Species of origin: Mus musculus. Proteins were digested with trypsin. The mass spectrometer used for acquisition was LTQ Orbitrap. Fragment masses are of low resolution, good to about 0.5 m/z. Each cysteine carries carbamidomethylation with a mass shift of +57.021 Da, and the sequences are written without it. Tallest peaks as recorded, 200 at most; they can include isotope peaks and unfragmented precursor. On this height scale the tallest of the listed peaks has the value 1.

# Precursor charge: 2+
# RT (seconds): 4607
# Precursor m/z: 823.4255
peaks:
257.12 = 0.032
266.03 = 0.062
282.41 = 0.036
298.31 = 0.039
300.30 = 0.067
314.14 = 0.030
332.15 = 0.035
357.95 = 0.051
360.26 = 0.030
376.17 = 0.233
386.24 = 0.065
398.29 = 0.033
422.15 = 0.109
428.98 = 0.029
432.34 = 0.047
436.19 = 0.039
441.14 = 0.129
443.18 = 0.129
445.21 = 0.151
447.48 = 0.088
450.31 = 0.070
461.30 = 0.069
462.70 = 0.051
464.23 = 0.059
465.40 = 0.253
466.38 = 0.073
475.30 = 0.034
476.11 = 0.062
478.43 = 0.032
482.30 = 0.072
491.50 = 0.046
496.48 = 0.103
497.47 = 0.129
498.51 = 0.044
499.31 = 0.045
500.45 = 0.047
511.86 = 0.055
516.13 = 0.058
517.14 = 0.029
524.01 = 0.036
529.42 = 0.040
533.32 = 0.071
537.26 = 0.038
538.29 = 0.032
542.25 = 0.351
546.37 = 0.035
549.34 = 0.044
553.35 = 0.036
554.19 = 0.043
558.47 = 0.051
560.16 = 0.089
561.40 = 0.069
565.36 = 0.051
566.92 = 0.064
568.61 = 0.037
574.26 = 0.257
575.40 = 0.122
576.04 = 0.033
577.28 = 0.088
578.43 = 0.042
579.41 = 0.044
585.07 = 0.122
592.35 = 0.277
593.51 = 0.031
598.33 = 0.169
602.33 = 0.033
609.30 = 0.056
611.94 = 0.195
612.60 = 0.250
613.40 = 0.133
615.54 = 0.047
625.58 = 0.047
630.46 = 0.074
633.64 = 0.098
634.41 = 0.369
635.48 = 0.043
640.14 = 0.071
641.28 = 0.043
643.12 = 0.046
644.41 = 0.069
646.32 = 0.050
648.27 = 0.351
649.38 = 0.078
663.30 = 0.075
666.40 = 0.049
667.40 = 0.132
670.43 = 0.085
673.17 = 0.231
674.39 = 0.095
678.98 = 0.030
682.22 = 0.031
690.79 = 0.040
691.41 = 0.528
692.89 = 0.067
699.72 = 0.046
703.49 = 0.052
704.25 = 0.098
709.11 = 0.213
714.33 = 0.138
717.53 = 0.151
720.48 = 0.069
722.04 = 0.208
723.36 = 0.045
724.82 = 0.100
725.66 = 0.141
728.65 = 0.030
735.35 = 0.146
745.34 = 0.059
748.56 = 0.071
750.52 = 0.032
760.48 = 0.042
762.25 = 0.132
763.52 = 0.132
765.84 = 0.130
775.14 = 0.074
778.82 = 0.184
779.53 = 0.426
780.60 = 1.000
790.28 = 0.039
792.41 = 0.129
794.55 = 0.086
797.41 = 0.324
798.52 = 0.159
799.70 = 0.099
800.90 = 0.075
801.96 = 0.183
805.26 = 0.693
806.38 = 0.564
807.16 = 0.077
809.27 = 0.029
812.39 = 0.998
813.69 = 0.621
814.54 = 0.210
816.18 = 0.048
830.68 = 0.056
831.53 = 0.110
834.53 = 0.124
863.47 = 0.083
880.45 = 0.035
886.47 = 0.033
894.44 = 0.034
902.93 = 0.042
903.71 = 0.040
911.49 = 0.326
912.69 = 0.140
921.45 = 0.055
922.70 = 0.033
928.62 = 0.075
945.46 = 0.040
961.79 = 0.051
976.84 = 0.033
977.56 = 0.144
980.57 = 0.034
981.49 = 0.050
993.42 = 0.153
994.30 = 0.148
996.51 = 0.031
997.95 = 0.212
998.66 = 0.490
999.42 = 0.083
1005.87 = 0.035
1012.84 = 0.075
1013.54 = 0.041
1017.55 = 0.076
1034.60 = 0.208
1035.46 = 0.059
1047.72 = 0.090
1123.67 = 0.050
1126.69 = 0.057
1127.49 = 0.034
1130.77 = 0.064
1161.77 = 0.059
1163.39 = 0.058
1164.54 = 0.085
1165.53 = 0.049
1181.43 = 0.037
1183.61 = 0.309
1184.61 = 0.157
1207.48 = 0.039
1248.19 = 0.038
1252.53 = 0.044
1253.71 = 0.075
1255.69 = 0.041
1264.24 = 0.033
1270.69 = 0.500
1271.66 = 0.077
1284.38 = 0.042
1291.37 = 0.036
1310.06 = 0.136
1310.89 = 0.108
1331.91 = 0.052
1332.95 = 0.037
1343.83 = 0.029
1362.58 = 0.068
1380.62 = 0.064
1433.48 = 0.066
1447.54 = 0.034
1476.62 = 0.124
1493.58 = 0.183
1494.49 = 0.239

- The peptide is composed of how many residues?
  15 amino acid residues.

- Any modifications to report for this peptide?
  Yes, it carries a heavy SILAC label on K15.

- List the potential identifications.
  DPYSGQSVSLFQALK[+6.0201] [secure]

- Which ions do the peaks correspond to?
  812.39 [y(7)], 1270.69 [y(12)], 998.66 [y(9)], 648.27 [b(6)], 911.49 [y(8)], 1183.61 [y(11)], 592.35 [y(11)^2], 465.40 [y(4)], 612.60 [y(5)], 376.17 [b(3)], 1034.60 [b(10)], 1493.58 [b(14)], 1184.61 [y(11) isotope], 445.21 [b(4)-H2O], 735.35 [b(7)], 725.66 [y(6)], 912.69 [y(8) isotope], 1476.62 [b(14)-NH3], 834.53 [b(8)], 794.55 [y(7)-H2O], 1164.54 [b(11)-NH3], 649.38 [b(6) isotope], 1271.66 [y(12) isotope], 1017.55 [b(10)-NH3], 466.38 [y(4) isotope], 1380.62 [b(13)], 1035.46 [b(10) isotope], 1126.69 [y(10)], 921.45 [b(9)], 1165.53 [b(11)-NH3 isotope], 1127.49 [y(10) isotope], 980.57 [y(9)-H2O]

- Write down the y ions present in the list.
  y4, y5, y6, y7, y8, y9, y10, y11 and y12.

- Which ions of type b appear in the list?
  b3, b6, b7, b8, b9, b10, b13 and b14.

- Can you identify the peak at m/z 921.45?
  The annotation at m/z 921.45 is b(9), which stands for the first 9 residues (DPYSGQSVS), charge 1+.